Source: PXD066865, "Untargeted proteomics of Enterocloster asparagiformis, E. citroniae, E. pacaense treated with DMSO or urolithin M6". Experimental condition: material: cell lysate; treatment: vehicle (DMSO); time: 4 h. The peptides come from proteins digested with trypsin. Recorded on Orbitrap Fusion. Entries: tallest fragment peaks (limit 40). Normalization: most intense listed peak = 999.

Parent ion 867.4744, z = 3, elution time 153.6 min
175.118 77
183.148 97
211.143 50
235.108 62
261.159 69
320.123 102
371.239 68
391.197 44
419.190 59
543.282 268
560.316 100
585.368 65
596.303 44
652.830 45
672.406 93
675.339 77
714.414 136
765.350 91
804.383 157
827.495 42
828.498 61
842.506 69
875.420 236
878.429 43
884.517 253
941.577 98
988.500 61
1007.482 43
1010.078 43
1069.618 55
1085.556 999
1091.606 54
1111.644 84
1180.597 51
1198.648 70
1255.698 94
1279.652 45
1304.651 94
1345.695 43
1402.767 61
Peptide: IFIQGIGLVGAGEFLPIAEDSGQIR [0.98]
Modified residues: none; Protein: Diguanylate cyclase (GGDEF)-like protein (ABID13_005214, A0AA41FHD1); Protein positions: 227-251; Species: Enterocloster citroniae; Neutral mass: 2599.401 Da
Peak identities:
mz,ion
175.118,y1
560.316,y5
675.339,y6
804.383,y7
875.420,y8
988.500,y9
1085.556,y10
543.282,y10++
1198.648,y11
1345.695,y12
261.159,b2
672.406,b6
842.506,b8
941.577,b9
1255.698,b13
1402.767,b14
183.148,int. LP-CO
211.143,int. LP
Further peaks fit a co-eluting peptide: DFGVYPAAHSAFLLNLGLETLPVR, 3+, precursor 867.47. Ions: b3 320.123, y3 371.239, b4 419.190, y5 585.368, y6 714.414, y7 827.495, y8 884.517, y10 1111.644